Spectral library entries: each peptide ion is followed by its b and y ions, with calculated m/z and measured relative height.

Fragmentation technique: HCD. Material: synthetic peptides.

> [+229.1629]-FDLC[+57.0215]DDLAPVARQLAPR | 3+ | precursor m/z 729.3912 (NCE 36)
175.119 / 15 "y1"; 272.172 / 10 "y2"; 343.209 / 5 "y3";
370.730 / 1 "y6^2"; 377.239 / 8 "b1"; 406.248 / 2 "y7^2";
456.293 / 4 "y4"; 492.266 / 33 "b2"; 504.309 / 14 "y9^2";
539.828 / 7 "y10^2"; 584.352 / 8 "y5"; 596.370 / 100 "y11^2";
605.350 / 17 "b3"; 653.883 / 43 "y12^2"; 711.397 / 5 "y13^2";
765.380 / 7 "b4"; 791.412 / 7 "y14^2"; 801.911 / 4 "b12^2";
811.490 / 1 "y7"; 847.954 / 34 "y15^2"; 865.940 / 5 "b13^2";
880.407 / 21 "b5"; 905.467 / 13 "y16^2"; 922.482 / 8 "b14^2";
958.001 / 14 "b15^2"; 995.434 / 81 "b6"; 1006.527 / 9 "b16^2";
1007.611 / 6 "y9"; 1108.518 / 12 "b7"; 1179.555 / 15 "b8";
1191.732 / 2 "y11"

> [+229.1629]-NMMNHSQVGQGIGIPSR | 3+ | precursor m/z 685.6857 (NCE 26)
175.119 / 21 "y1"; 262.151 / 4 "y2"; 359.204 / 58 "y3";
429.202 / 36 "b5^2"; 472.718 / 56 "b6^2"; 529.309 / 33 "y5";
536.747 / 85 "b7^2"; 586.281 / 73 "b8^2"; 606.294 / 8 "b3";
614.792 / 32 "b9^2"; 642.393 / 11 "y6"; 668.360 / 20 "y13^2";
678.821 / 27 "b10^2"; 699.415 / 34 "y7"; 707.332 / 30 "b11^2";
720.337 / 38 "b4"; 763.874 / 24 "b12^2"; 792.385 / 31 "b13^2";
827.473 / 17 "y8"; 848.927 / 30 "b14^2"; 884.495 / 100 "y9";
940.969 / 6 "b16^2"; 983.563 / 48 "y10"; 1111.622 / 26 "y11";
1198.654 / 20 "y12"

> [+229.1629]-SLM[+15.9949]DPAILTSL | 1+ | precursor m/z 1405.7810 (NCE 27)
317.202 / 3 "b1"; 430.286 / 5 "b2"; 577.322 / 7 "b3";
692.349 / 100 "b4"; 714.440 / 7 "y7"; 789.401 / 2 "b5";
860.439 / 14 "b6"; 973.523 / 43 "b7"; 1086.607 / 33 "b8";
1187.654 / 17 "b9"; 1274.686 / 9 "b10"